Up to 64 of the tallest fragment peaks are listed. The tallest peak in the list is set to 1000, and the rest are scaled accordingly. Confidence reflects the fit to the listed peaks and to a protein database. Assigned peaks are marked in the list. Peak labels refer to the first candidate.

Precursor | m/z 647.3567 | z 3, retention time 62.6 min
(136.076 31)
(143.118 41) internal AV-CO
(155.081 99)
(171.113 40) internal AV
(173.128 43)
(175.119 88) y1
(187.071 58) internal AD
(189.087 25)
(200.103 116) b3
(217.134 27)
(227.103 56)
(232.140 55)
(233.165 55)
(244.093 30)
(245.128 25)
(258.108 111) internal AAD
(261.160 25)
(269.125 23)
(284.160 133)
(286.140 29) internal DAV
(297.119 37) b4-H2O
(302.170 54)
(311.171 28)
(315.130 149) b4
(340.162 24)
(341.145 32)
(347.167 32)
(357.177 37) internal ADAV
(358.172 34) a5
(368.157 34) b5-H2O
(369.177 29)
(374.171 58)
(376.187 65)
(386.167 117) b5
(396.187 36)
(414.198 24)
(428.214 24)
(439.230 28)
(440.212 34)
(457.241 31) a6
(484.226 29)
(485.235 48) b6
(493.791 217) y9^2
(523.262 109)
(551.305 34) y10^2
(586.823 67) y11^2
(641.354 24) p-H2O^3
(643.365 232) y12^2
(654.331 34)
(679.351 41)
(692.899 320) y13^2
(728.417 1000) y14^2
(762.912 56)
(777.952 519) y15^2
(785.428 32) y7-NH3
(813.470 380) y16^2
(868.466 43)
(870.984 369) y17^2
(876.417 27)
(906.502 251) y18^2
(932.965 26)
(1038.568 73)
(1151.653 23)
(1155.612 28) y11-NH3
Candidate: GAADAVAVIADALGSEVVRR
Assignment confidence: secure
Modified residues: none | Molecular formula: C82H142N26O28 | Calculated monoisotopic mass: 1939.0487 Da | Precursor error: -0.2 ppm | Intensity explained: 74% | Bond coverage: 11 of 19 | Source protein: Response regulator (H16_A3117, Q0K729) | Organism: Cupriavidus necator | Measured neutral mass: 1939.048 Da | Residues whose order the peaks leave open: G1-A2, A12-R19

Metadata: The sample material stems from Cupriavidus necator H16. Conditions of this sample: strain: H16 (DSM 428); genome: GCA_000009285.2; material: whole cells; setting: chemostat steady state; medium: minimal medium, ammonium limitation (fructose carbon source); dilution rate: 0.25 per hour. Protease for the digest: trypsin. Spectra were recorded on Q Exactive HF using HCD fragmentation.